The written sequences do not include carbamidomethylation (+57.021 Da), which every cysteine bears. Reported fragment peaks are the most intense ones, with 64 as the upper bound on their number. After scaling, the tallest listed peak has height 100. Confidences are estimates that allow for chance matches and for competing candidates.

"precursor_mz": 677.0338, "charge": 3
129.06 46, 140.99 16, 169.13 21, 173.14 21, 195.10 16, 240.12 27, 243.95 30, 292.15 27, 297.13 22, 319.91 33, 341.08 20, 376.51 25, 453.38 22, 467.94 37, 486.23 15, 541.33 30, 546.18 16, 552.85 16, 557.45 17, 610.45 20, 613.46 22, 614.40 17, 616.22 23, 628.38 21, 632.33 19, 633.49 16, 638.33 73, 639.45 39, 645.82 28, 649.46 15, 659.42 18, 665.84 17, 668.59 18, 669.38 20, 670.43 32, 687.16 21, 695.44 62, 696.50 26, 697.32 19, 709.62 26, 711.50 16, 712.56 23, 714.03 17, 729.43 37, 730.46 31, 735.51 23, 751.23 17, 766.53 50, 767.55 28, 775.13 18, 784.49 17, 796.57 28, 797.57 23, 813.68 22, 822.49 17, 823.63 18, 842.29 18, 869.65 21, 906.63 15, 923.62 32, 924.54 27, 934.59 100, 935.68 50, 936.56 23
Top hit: TAPPPPPPPAATPAAGPPAPTR [0.90]
Formula: C93H145N25O26; Mass error: +0.2 ppm; Matched intensity: 35%; From protein: Adaptin c-terminal domain-containing protein (TGME49_272600, S8F1V8); Position in protein: 21-42; Taxon: Toxoplasma gondii; Measured neutral mass: 2028.080 Da; Order not fixed by the main ion series: T1-A2, P3-A10, A11-T12, P13-A14, P18-R22
Peaks accounted for: 173.14 (b2), 319.91 (y6²⁺), 467.94 (y10²⁺), 541.33 (y5), 632.33 (b14²⁺), 638.33 (y6), 639.45 (y6 13C), 695.44 (y7), 766.53 (y8), 767.55 (y8 13C), 784.49 (b18-H2O²⁺), 923.62 (b10), 934.59 (y10), 935.68 (y10 13C)

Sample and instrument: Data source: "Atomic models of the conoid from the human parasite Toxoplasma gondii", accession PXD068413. Sample from Toxoplasma gondii. Proteolysis was carried out with trypsin. Instrument = Orbitrap Eclipse. Fragment m/z values are accurate only to about 0.5.